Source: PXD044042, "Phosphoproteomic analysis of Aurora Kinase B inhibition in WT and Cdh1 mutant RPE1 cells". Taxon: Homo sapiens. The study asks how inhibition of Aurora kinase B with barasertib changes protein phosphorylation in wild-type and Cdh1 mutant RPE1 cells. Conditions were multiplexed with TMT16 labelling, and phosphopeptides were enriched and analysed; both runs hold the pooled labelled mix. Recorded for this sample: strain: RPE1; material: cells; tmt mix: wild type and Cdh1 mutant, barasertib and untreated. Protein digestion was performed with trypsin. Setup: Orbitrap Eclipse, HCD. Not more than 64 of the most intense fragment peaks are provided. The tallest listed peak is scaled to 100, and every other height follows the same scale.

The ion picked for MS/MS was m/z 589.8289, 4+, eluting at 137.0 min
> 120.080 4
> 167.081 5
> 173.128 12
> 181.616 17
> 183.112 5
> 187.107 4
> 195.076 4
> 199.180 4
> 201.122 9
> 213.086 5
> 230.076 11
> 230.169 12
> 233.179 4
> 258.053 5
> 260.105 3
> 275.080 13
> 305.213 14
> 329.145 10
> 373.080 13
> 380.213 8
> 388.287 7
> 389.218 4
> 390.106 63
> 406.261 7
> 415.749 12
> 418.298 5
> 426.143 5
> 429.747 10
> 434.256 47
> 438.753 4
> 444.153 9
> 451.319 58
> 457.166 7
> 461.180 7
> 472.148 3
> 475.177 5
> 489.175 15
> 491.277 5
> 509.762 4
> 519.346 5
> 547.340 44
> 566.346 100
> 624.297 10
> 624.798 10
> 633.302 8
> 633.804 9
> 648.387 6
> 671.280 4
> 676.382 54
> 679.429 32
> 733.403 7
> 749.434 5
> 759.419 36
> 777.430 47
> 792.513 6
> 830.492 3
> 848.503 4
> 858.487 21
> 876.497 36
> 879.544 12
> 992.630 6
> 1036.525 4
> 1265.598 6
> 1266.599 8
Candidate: (tmtpro)-ELETVC(cam)NDVLSLLDK(tmtpro) - high, 99%
Calculated mass: 2355.2853 Da
Explained intensity: 76%
Bonds covered: 13 of 14
From protein: 14-3-3 protein eta (YWHAH, Q04917)
Observed mass: 2355.286 Da
Order taken from the database: N7-D8
Identified fragments:
  566.346 y2+
  390.106 internal-C(cam)ND
  451.319 y1+
  676.382 b3+
  777.430 b4+
  434.256 b1+
  547.340 b2+
  759.419 b4-H2O+
  876.497 b5+
  679.429 y3+
  858.487 b5-H2O+
  489.175 internal-VC(cam)ND
  305.213 tag ion
  275.080 internal-C(cam)N
  173.128 internal-TV-CO
  879.544 y5+
  230.076 internal-ND
  329.145 internal-NDV
  201.122 internal-TV
  1266.599 b8+ iso1
  406.261 a1+
  792.513 y4+
  992.630 y6+
  1265.598 b8+
  648.387 a3+
  519.346 a2+
  749.434 a4+
  183.112 internal-TV-H2O
  848.503 a5+
  1036.525 b6+
  260.105 internal-VC(cam)